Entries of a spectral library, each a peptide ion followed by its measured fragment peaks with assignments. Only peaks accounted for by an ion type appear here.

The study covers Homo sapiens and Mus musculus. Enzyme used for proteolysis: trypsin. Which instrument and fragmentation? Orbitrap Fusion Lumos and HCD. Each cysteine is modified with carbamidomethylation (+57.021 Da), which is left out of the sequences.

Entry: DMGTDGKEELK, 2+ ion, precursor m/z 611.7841
147.113 210 y1
159.076 46 internal GT
219.080 763 a2
242.186 25 y2-H2O
247.075 238 b2
260.197 326 y2
304.096 123 b3
371.229 28 y3-H2O
389.240 44 y3
405.144 54 b4
451.235 20 y8-H2O++
460.240 71 y8++
479.746 93 y9-H2O++
488.751 355 y9++
500.272 28 y4-H2O
502.160 25 b5-H2O
518.282 92 y4
520.171 35 b5
545.266 75 y10-H2O++
554.272 297 y10++
602.779 232 parent-H2O++
646.376 39 y5
703.398 274 y6
705.287 29 b7
800.413 33 y7-H2O
816.318 22 b8-H2O
818.425 344 y7
834.329 49 b8
919.471 213 y8
945.360 56 b9-H2O
958.481 140 y9-H2O
963.371 314 b9
976.492 999 y9
1048.459 20 a10
1058.443 41 b10-H2O
1076.454 131 b10
Reliability: 0.99

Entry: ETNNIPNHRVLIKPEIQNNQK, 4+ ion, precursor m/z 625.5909
147.113 24 y1
203.103 51 a2
213.087 44 b2-H2O
229.093 74 internal NN
231.098 32 b2
327.130 29 b3-H2O
441.173 130 b4-H2O
459.184 30 b4
485.751 186 y8++
503.257 30 y4
549.799 39 y9++
554.257 76 b5-H2O
572.267 24 b5
611.015 36 y15+++
621.089 139 parent-H2O++++
621.339 261 parent-NH3++++
621.589 150 parent-NH3++++ 13C
631.316 45 y5
643.366 999 y16+++
681.060 126 y17+++
681.395 180 y17+++ 13C
717.414 25 internal PNHRVL
719.075 69 y18+++
719.409 104 y18+++ 13C
744.400 60 y6
757.089 121 y19+++
873.441 29 y7
953.469 27 y8-NH3
956.031 27 y16-NH3++
964.544 135 y16++
970.494 263 y8
1098.588 25 y9
Reliability: 0.99

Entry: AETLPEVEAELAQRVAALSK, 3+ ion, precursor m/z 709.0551
173.092 87 a2
187.144 44 internal TL-CO
199.108 17 internal PE-CO
201.087 127 b2
215.139 13 internal TL
227.103 47 internal PE
234.145 42 y2
284.124 175 b3-H2O
302.135 202 b3
326.171 29 internal PEV
347.229 23 y3
387.224 21 a4
397.209 83 b4-H2O
415.219 16 b4
418.267 25 y4
455.214 21 internal PEVE
489.304 16 y5
526.252 12 internal PEVEA
628.870 17 y12++
655.293 16 internal PEVEAE
693.391 37 y13++
703.385 11 parent-NH3+++
742.925 68 y14++
807.446 50 y15++
846.968 22 y16-H2O++
847.465 29 y16-NH3++
855.973 827 y16++
856.473 999 y16++ 13C
872.531 16 y8
912.514 54 y17++
913.016 69 y17++ 13C
943.567 35 y9
963.038 123 y18++
963.539 174 y18++ 13C
1056.651 27 y10
1185.693 21 y11
1256.730 27 y12
1385.772 26 y13
1484.841 14 y14
Reliability: 0.99